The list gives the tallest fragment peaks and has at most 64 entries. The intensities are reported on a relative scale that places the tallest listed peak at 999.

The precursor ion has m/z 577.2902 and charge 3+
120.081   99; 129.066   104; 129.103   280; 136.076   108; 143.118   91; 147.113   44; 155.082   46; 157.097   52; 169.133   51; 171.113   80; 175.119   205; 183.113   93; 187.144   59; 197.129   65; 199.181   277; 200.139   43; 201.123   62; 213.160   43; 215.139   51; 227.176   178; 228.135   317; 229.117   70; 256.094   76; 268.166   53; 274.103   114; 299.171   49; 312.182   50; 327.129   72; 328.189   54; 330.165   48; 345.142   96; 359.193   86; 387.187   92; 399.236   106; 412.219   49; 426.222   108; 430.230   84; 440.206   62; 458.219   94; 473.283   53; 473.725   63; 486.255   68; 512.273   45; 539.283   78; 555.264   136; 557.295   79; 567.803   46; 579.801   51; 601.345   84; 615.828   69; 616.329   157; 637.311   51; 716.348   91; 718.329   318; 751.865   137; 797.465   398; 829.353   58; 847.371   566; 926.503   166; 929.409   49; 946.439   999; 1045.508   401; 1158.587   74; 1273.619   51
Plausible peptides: {"AGVAGTDLVVEYENHR": 0.99}
Mods: none
Calculated mass: 1728.8431 Da
Intensity explained: 65%
Cleavages seen: 13 of 15
Measured neutral mass: 1728.849 Da
Order not fixed by the main ion series: A1-G2, G5-T6
Matched peaks:
129.07  b2
129.10  internal GV-CO
136.08  imm Y
143.12  internal VA-CO
157.10  internal GV
171.11  internal VA
175.12  y1
200.14  a3
201.12  internal DL-CO
213.16  internal LV
228.14  b3
229.12  internal DL
256.09  internal GTD-H2O
274.10  internal GTD
299.17  b4
312.18  y2
328.19  internal DLV
330.17  internal TDL
345.14  internal AGTD
387.19  internal GTDL
426.22  y3
473.73  y7^2+
555.26  y4
579.80  y9^2+
637.31  y10^2+
716.35  y12^2+
718.33  y5
751.87  y13^2+
829.35  y6-H2O
847.37  y6
929.41  y7-NH3
946.44  y7
1045.51  y8
1158.59  y9
1273.62  y10

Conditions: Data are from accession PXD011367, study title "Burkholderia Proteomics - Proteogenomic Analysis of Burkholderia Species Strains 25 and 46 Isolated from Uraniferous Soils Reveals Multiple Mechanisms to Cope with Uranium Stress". This one is from Burkholderia sp. H5.7(2011). Proteolytic enzyme: trypsin. Spectra from Q Exactive.